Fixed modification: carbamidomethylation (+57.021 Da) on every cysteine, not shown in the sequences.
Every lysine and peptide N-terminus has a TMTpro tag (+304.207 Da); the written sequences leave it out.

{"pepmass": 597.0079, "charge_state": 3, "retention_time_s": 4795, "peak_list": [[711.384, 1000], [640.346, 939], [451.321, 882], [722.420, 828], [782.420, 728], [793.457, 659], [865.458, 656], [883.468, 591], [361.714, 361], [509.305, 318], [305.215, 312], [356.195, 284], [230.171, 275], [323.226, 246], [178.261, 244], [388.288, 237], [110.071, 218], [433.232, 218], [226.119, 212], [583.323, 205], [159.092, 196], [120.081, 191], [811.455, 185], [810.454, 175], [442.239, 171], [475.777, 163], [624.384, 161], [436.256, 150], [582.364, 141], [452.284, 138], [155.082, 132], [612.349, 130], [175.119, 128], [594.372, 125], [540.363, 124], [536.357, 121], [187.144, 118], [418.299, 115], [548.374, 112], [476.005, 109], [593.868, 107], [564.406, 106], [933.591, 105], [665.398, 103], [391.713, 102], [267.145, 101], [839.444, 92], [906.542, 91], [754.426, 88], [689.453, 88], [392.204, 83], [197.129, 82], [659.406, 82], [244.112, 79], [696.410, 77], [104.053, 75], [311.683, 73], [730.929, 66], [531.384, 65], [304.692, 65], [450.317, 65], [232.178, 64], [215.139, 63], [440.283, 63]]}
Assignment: FGMAATLAGT[Dehydrated]MK, 0.90
Bond coverage: 11 of 11
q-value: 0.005
Taxon: Mus musculus
Stretches of unproven order: none
Interpreted peaks:
104.05  imm. M
120.08  imm. F
187.14  internal TL-CO
197.13  internal TL-H2O
215.14  internal TL
305.22  cleaved tag
361.71  y4^2
451.32  y1
452.28  b1
509.31  b2
582.36  y2
612.35  a3
640.35  b3
665.40  y3
711.38  b4
722.42  y4
754.43  a5
782.42  b5
793.46  y5
865.46  b6-H2O
883.47  b6
906.54  y6

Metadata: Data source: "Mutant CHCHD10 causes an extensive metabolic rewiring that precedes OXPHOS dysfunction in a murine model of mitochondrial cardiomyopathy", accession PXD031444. The sample was obtained from Mus musculus. Sample conditions: material: heart. The enzyme used for digestion was trypsin. Tandem mass spectra were obtained on Orbitrap Fusion Lumos by means of HCD fragmentation.